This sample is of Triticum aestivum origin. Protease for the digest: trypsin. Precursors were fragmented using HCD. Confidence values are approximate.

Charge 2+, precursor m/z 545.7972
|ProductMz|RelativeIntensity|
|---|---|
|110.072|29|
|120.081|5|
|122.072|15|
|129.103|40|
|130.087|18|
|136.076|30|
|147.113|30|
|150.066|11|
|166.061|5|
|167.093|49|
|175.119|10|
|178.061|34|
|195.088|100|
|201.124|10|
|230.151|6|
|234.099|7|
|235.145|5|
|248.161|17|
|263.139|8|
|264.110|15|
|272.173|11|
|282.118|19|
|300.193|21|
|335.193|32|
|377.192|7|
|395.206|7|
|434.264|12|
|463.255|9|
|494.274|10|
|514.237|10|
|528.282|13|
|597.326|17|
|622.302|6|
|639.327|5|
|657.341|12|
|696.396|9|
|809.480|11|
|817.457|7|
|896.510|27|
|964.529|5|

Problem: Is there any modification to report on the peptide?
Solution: None to report.

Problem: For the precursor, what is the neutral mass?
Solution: The m/z less the proton mass (1.00728), all multiplied by 2, is 1089.580 Da.

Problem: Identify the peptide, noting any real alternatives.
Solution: GHSLVYVSTK
Confidence in the match: very strong

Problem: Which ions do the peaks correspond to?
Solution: 195.088 b2; 167.093 a2; 129.103 y1-H2O; 335.193 y3; 147.113 y1; 136.076 imm(Y); 110.072 imm(H); 896.510 y8; 300.193 internal SLV; 282.118 b3; 130.087 y1-NH3; 597.326 y5; 248.161 y2; 264.110 b3-H2O; 434.264 y4; 657.341 b6; 809.480 y7; 494.274 b5; 201.124 internal SL; 463.255 internal SLVY; 696.396 y6; 263.139 internal VY; 377.192 b4-H2O; 395.206 b4; 230.151 y2-H2O; 235.145 internal VY-CO; 639.327 b6-H2O

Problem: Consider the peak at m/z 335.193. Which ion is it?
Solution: The signal at m/z 335.193 is annotated y3: the last 3 residues (STK), charge 1+.

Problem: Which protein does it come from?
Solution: Dipeptidylpeptidase IV N-terminal domain-containing protein (CFC21_106416, A0A9R1MDZ2), residues 203 to 212; the same sequence is also encoded elsewhere (other genes: 13).

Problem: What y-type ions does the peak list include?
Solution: y1, y2, y3, y4, y5, y6, y7 and y8.

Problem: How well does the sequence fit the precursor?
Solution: A theoretical m/z of 545.7982 puts the error at -1.8 ppm.